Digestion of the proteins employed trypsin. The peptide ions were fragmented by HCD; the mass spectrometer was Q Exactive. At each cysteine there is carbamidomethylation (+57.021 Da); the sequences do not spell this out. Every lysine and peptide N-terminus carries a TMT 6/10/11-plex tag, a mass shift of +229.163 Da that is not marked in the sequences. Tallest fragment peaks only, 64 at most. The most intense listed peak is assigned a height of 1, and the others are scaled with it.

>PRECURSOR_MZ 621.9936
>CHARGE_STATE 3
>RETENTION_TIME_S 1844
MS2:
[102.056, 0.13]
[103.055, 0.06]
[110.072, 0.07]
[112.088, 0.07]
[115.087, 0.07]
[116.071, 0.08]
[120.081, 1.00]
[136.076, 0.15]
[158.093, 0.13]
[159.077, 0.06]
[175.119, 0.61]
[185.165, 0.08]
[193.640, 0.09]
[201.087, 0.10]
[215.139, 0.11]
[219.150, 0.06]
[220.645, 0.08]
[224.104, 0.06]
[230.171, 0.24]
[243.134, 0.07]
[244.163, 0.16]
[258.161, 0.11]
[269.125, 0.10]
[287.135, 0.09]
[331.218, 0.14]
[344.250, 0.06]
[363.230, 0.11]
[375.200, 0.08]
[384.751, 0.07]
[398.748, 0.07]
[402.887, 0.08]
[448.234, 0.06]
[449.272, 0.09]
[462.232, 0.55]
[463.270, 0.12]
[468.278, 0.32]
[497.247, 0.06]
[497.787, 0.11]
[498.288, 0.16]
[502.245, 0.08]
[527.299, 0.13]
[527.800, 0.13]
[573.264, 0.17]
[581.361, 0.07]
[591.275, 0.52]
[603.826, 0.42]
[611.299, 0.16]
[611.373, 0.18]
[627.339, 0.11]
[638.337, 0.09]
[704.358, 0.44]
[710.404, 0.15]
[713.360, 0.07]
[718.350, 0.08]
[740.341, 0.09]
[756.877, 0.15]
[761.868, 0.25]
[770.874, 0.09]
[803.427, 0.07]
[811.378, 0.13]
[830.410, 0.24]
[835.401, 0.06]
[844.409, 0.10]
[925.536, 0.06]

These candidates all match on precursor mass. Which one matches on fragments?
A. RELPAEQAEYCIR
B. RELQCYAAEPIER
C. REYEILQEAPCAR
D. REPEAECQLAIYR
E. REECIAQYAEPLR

Option: A; peptide: RELPAEQAEYCIR. b and y ions matched in the spectrum: 13 for A, 3 for B, 3 for C, 3 for D and 3 for E.

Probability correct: 0.99
Peak assignments:
102.056,Imm-E
112.088,Imm-R-NH3
136.076,Imm-Y
158.093,y1-NH3
175.119,y1
193.640,b1²⁺
230.171,tag ion
258.161,b2²⁺
363.230,b4²⁺
398.748,b5²⁺
448.234,y3
463.270,b6²⁺
498.288,b2-NH3
527.299,b7²⁺
527.800,b7²⁺ M+1
611.299,y4
611.373,b3-NH3
627.339,b9²⁺
740.341,y5
811.378,y6
925.536,b6